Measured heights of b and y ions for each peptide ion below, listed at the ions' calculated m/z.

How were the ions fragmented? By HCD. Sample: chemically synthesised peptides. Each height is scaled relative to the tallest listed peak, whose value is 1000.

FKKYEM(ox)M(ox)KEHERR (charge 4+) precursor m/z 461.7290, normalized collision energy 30
m/z 166.114; intensity 275; annotation y2++
m/z 175.119; intensity 185; annotation y1
m/z 230.635; intensity 12; annotation y3++
m/z 276.171; intensity 206; annotation b2
m/z 299.164; intensity 233; annotation y4++
m/z 331.220; intensity 65; annotation y2
m/z 334.503; intensity 46; annotation y7+++
m/z 348.689; intensity 19; annotation b5++
m/z 363.686; intensity 112; annotation y5++
m/z 383.515; intensity 58; annotation y8+++
m/z 404.266; intensity 16; annotation b3
m/z 422.207; intensity 18; annotation b6++
m/z 426.529; intensity 18; annotation y9+++
m/z 427.733; intensity 172; annotation y6++
m/z 501.251; intensity 115; annotation y7++
m/z 505.232; intensity 11; annotation b11+++
m/z 523.582; intensity 1000; annotation y11+++
m/z 557.266; intensity 38; annotation b12+++
m/z 566.280; intensity 486; annotation y12+++
m/z 574.769; intensity 59; annotation y8++
m/z 597.322; intensity 17; annotation y4
m/z 624.294; intensity 19; annotation b9++
m/z 639.290; intensity 87; annotation y9++
m/z 696.372; intensity 31; annotation b5
m/z 720.822; intensity 154; annotation y10++
m/z 784.869; intensity 50; annotation y11++

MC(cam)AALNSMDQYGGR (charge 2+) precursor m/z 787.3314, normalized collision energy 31
m/z 175.119; intensity 204; annotation y1
m/z 289.162; intensity 194; annotation y3
m/z 292.078; intensity 472; annotation b2
m/z 363.116; intensity 603; annotation b3
m/z 434.153; intensity 297; annotation b4
m/z 452.225; intensity 143; annotation y4
m/z 547.237; intensity 44; annotation b5
m/z 580.284; intensity 382; annotation y5
m/z 695.311; intensity 178; annotation y6
m/z 826.351; intensity 265; annotation y7
m/z 913.383; intensity 497; annotation y8
m/z 1027.426; intensity 1000; annotation y9
m/z 1140.510; intensity 594; annotation y10
m/z 1211.547; intensity 457; annotation y11
m/z 1282.584; intensity 697; annotation y12
m/z 1442.615; intensity 57; annotation y13

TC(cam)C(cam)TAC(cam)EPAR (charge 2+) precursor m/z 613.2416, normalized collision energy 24
m/z 175.119; intensity 36; annotation y1
m/z 246.156; intensity 6; annotation y2
m/z 262.086; intensity 636; annotation b2
m/z 343.209; intensity 227; annotation y3
m/z 422.116; intensity 123; annotation b3
m/z 472.251; intensity 113; annotation y4
m/z 482.702; intensity 114; annotation y8++
m/z 523.164; intensity 55; annotation b4
m/z 562.718; intensity 252; annotation y9++
m/z 594.201; intensity 63; annotation b5
m/z 632.282; intensity 260; annotation y5
m/z 703.319; intensity 264; annotation y6
m/z 754.232; intensity 25; annotation b6
m/z 804.367; intensity 372; annotation y7
m/z 883.274; intensity 64; annotation b7
m/z 964.398; intensity 1000; annotation y8
m/z 1051.364; intensity 8; annotation b9

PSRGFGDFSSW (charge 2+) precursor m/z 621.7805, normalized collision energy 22
m/z 185.092; intensity 28; annotation b2
m/z 205.097; intensity 910; annotation y1
m/z 292.129; intensity 1000; annotation y2
m/z 341.193; intensity 48; annotation b3
m/z 359.169; intensity 57; annotation b7++
m/z 379.161; intensity 177; annotation y3
m/z 398.215; intensity 11; annotation b4
m/z 432.704; intensity 73; annotation b8++
m/z 476.220; intensity 264; annotation b9++
m/z 519.736; intensity 753; annotation b10++
m/z 526.230; intensity 174; annotation y4
m/z 545.283; intensity 121; annotation b5
m/z 602.305; intensity 53; annotation b6
m/z 641.257; intensity 10; annotation y5
m/z 698.278; intensity 44; annotation y6
m/z 717.331; intensity 437; annotation b7
m/z 864.400; intensity 431; annotation b8
m/z 902.368; intensity 27; annotation y8
m/z 951.432; intensity 760; annotation b9
m/z 1038.464; intensity 829; annotation b10
m/z 1058.469; intensity 32; annotation y9
m/z 1145.501; intensity 69; annotation y10

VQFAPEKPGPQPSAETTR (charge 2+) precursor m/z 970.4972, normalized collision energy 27
m/z 175.119; intensity 32; annotation y1
m/z 228.134; intensity 208; annotation b2
m/z 375.203; intensity 218; annotation b3
m/z 377.214; intensity 42; annotation y3
m/z 446.240; intensity 163; annotation b4
m/z 570.786; intensity 44; annotation y11++
m/z 634.833; intensity 129; annotation y12++
m/z 672.335; intensity 32; annotation b6
m/z 747.881; intensity 686; annotation y14++
m/z 761.379; intensity 111; annotation y7
m/z 783.400; intensity 235; annotation y15++
m/z 800.430; intensity 127; annotation b7
m/z 856.934; intensity 317; annotation y16++
m/z 920.963; intensity 71; annotation y17++
m/z 986.490; intensity 53; annotation y9
m/z 1043.512; intensity 54; annotation y10
m/z 1140.564; intensity 1000; annotation y11
m/z 1179.616; intensity 40; annotation b11
m/z 1268.659; intensity 83; annotation y12
m/z 1494.755; intensity 396; annotation y14
m/z 1563.780; intensity 30; annotation b15
m/z 1712.860; intensity 47; annotation y16

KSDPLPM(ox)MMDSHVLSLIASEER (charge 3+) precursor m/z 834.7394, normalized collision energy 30
m/z 175.119; intensity 361; annotation y1
m/z 216.134; intensity 150; annotation b2
m/z 304.162; intensity 222; annotation y2
m/z 331.161; intensity 860; annotation b3
m/z 520.236; intensity 207; annotation y4
m/z 541.298; intensity 292; annotation b5
m/z 591.273; intensity 425; annotation y5
m/z 670.862; intensity 131; annotation y12++
m/z 693.796; intensity 488; annotation b12++
m/z 704.357; intensity 467; annotation y6
m/z 743.330; intensity 332; annotation b13++
m/z 785.386; intensity 127; annotation b7
m/z 817.441; intensity 416; annotation y7
m/z 904.473; intensity 759; annotation y8
m/z 981.460; intensity 438; annotation y17++
m/z 1017.557; intensity 1000; annotation y9
m/z 1086.529; intensity 136; annotation y19++
m/z 1116.626; intensity 360; annotation y10

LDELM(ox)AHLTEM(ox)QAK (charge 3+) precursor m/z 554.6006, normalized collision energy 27
m/z 147.113; intensity 109; annotation y1
m/z 218.150; intensity 41; annotation y2
m/z 229.118; intensity 366; annotation b2
m/z 358.161; intensity 77; annotation b3
m/z 470.234; intensity 39; annotation b8++
m/z 471.245; intensity 25; annotation b4
m/z 522.761; intensity 81; annotation y9++
m/z 596.278; intensity 133; annotation y10++
m/z 652.820; intensity 246; annotation y11++
m/z 689.317; intensity 29; annotation b6
m/z 717.342; intensity 679; annotation y12++
m/z 723.334; intensity 63; annotation y6
m/z 774.855; intensity 1000; annotation y13++
m/z 836.418; intensity 53; annotation y7
m/z 1044.514; intensity 32; annotation y9

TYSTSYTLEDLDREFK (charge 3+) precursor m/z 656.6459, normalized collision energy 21
m/z 147.113; intensity 11; annotation y1
m/z 265.118; intensity 179; annotation b2
m/z 290.166; intensity 5; annotation y4++
m/z 294.181; intensity 7; annotation y2
m/z 352.150; intensity 22; annotation b3
m/z 579.325; intensity 9; annotation y4
m/z 582.798; intensity 5; annotation y9++
m/z 633.322; intensity 10; annotation y10++
m/z 714.854; intensity 37; annotation y11++
m/z 758.370; intensity 60; annotation y12++
m/z 807.436; intensity 6; annotation y6
m/z 808.894; intensity 105; annotation y13++
m/z 852.410; intensity 1000; annotation y14++
m/z 922.463; intensity 8; annotation y7
m/z 933.941; intensity 43; annotation y15++
m/z 1051.505; intensity 8; annotation y8

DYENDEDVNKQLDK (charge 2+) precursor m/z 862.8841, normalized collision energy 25
m/z 147.113; intensity 245; annotation y1
m/z 262.140; intensity 372; annotation y2
m/z 279.098; intensity 250; annotation b2
m/z 375.224; intensity 199; annotation y3
m/z 408.140; intensity 194; annotation b3
m/z 503.282; intensity 243; annotation y4
m/z 522.183; intensity 74; annotation b4
m/z 602.296; intensity 29; annotation y10++
m/z 631.377; intensity 72; annotation y5
m/z 637.210; intensity 194; annotation b5
m/z 659.318; intensity 546; annotation y11++
m/z 675.776; intensity 29; annotation b11++
m/z 723.839; intensity 632; annotation y12++
m/z 745.420; intensity 237; annotation y6
m/z 766.253; intensity 79; annotation b6
m/z 805.371; intensity 1000; annotation y13++
m/z 844.489; intensity 215; annotation y7
m/z 881.280; intensity 193; annotation b7
m/z 959.516; intensity 233; annotation y8
m/z 980.348; intensity 98; annotation b8
m/z 1088.558; intensity 271; annotation y9
m/z 1094.391; intensity 28; annotation b9
m/z 1203.585; intensity 178; annotation y10
m/z 1222.486; intensity 75; annotation b10
m/z 1317.628; intensity 217; annotation y11
m/z 1350.544; intensity 78; annotation b11
m/z 1446.671; intensity 36; annotation y12
m/z 1463.629; intensity 85; annotation b12
m/z 1578.655; intensity 116; annotation b13